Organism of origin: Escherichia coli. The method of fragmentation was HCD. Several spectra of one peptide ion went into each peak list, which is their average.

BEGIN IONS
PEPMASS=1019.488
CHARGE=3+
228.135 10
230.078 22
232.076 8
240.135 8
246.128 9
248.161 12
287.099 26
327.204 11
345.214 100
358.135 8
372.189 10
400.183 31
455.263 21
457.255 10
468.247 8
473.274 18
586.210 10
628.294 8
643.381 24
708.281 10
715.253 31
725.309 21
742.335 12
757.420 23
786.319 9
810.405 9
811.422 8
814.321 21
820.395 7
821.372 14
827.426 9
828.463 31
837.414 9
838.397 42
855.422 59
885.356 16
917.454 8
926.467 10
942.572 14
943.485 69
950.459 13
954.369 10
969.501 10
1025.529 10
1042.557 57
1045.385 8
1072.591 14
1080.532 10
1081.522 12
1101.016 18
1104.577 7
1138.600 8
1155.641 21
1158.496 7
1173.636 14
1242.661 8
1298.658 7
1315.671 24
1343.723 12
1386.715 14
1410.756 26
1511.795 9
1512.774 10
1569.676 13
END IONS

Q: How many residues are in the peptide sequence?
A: Peptide length = 29 residues.

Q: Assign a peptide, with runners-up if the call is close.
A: NDGLIDNLPQGCCVEVAC(+57.02)LVDANGIQPTK
Confidence: 99%

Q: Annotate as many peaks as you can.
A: y4-H2O 2+ (228.14), b2 (230.08), internal AC(+57.02) (232.08), y2 (248.16), b3 (287.10), y3-H2O (327.20), y3 (345.21), internal DANG (358.14), a4 (372.19), b4 (400.18), y4-H2O (455.26), y4 (473.27), b6 (628.29), y6 (643.38), b7-NH3 (725.31), b7 (742.34), y7 (757.42), a8 (827.43), y8 (828.46), b8-H2O (837.41), b8-NH3 (838.40), b8 (855.42), y9-NH3 (926.47), y9 (943.49), y10-NH3 (1025.53), y10 (1042.56), b10 (1080.53), b10 iso1 (1081.52), y11-NH3 (1138.60), y11 (1155.64), y12-NH3 (1298.66), y12 (1315.67), y13 (1386.72)

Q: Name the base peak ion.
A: The signal at m/z 345.214 is annotated y3: the last 3 residues (PTK), charge 1+.